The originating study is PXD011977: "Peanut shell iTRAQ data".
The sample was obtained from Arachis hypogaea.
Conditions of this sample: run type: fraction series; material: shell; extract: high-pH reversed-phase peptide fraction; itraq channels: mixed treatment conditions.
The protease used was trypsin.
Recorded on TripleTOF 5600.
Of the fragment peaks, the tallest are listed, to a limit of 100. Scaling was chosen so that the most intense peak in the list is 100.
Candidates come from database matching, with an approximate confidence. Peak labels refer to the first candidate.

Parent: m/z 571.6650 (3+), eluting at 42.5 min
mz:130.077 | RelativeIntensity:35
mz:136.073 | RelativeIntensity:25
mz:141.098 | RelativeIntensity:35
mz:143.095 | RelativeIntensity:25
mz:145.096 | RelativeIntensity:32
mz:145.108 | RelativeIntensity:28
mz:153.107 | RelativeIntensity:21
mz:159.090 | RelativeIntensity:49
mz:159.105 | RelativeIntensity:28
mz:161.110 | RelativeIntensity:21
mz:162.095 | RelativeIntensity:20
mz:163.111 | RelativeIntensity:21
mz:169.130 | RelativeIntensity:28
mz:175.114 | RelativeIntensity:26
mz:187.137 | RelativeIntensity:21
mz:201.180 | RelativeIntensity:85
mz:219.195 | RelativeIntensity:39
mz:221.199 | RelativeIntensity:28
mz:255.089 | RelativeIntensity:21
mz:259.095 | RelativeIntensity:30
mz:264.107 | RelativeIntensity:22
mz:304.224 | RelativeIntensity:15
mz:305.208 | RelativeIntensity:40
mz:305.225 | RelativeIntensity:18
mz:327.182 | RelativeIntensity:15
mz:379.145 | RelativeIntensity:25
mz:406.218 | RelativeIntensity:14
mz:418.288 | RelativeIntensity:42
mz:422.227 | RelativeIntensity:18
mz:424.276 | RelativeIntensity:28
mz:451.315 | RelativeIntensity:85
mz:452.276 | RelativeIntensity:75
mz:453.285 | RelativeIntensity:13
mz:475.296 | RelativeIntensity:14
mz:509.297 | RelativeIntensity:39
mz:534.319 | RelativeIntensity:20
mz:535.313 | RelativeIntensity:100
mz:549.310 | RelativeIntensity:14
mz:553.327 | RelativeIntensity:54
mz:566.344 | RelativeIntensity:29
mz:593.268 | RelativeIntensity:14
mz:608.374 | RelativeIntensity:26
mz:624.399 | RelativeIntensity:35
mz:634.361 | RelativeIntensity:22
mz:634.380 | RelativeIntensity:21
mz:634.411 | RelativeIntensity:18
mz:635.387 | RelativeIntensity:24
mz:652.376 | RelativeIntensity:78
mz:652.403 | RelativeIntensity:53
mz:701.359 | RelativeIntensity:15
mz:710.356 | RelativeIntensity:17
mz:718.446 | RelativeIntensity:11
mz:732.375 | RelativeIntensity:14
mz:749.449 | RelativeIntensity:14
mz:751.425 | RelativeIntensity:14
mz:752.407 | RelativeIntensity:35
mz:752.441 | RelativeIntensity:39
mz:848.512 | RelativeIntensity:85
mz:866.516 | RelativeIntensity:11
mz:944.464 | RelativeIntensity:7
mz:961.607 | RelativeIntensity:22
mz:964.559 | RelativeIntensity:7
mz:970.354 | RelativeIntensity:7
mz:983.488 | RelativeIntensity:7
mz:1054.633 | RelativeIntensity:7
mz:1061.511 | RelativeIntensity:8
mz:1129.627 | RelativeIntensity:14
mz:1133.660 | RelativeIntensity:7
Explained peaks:
b2-H2O 535.313
y1 451.315
b5 848.512
b1 452.276
b2 553.327
b3 652.403
imm(W) 159.090
whole tag 305.208
y3 752.441
a3 624.399
y2 566.344
a1 424.276
b6 961.607
b3-H2O 634.380
b7-H2O 1129.627
b4 749.449
y2-NH3 549.310
b1 iso1 453.285
y5 964.559
Leading candidate: (itraq8)-FTVPVLWDK(itraq8)
Assignment confidence: 99%
Chemical formula: C69[13C]14H129N17[15N]2O19; Calculated monoisotopic mass: 1712.0123 Da; Mass error: -22.8 ppm; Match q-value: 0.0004; Protein match: GST C-terminal domain-containing protein (Ahy_B04g070758, A0A444ZJ26); Taxon: Arachis hypogaea; Neutral mass: 1711.973 Da; Residues whose order the peaks leave open: none